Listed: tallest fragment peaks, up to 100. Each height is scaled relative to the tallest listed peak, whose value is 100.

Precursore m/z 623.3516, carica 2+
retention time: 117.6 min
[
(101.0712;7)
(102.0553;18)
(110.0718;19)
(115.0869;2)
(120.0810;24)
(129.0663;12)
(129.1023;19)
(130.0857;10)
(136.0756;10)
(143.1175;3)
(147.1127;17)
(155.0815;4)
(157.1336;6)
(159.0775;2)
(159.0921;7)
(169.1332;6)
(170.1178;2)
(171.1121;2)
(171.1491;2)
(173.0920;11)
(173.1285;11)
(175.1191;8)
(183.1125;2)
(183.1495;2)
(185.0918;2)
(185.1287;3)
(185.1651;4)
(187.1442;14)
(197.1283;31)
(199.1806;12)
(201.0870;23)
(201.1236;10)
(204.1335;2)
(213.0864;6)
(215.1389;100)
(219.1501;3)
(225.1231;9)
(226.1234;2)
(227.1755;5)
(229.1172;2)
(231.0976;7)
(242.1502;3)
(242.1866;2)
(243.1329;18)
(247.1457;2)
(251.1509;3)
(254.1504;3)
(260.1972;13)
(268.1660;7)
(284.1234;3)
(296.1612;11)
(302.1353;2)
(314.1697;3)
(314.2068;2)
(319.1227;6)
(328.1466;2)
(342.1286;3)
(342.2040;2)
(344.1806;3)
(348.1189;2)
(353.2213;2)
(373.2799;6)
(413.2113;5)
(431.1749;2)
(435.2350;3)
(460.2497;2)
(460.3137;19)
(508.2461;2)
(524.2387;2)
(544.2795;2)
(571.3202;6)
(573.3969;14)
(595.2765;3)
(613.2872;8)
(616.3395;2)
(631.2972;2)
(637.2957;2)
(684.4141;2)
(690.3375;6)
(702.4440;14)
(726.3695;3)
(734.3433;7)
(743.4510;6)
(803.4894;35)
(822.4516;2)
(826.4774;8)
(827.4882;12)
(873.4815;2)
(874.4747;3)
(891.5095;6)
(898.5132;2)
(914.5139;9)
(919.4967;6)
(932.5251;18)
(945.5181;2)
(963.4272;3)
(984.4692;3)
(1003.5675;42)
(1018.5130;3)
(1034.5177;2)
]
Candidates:
1. EIAETEISLLK 99%
Elemental formula: C55H96N12O20
Calculated monoisotopic mass: 1244.6864 Da
Precursor mass error: +1.8 ppm
Matched intensity: 60%
Backbone bonds with an ion: 9 of 10
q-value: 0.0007
Residues whose order the peaks leave open: E1-I2
Peak labels:
* 102.0553 = a1
* 129.1023 = y1-H2O
* 130.0857 = y1-NH3
* 147.1127 = y1
* 157.1336 = int. IA-CO
* 173.0920 = int. AE-CO
* 173.1285 = int. IS-CO
* 183.1125 = int. IS-H2O
* 185.1287 = int. IA
* 199.1806 = int. LL-CO
* 201.0870 = int. AE
* 201.1236 = int. IS
* 213.0864 = int. ET-H2O
* 215.1389 = a2
* 225.1231 = b2-H2O
* 227.1755 = int. LL
* 231.0976 = int. ET
* 242.1866 = y2-H2O
* 243.1329 = b2
* 260.1972 = y2
* 284.1234 = int. AET-H2O
* 296.1612 = b3-H2O
* 302.1353 = int. AET
* 314.1697 = b3
* 314.2068 = int. ISL
* 344.1806 = int. TEI
* 373.2799 = y3
* 431.1749 = int. AETE
* 460.3137 = y4
* 573.3969 = y5
* 702.4440 = y6
* 803.4894 = y7
* 914.5139 = y8-H2O
* 932.5251 = y8
* 1003.5675 = y9

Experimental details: Enzymatic digestion was performed using trypsin. Acquisition was done on Q Exactive.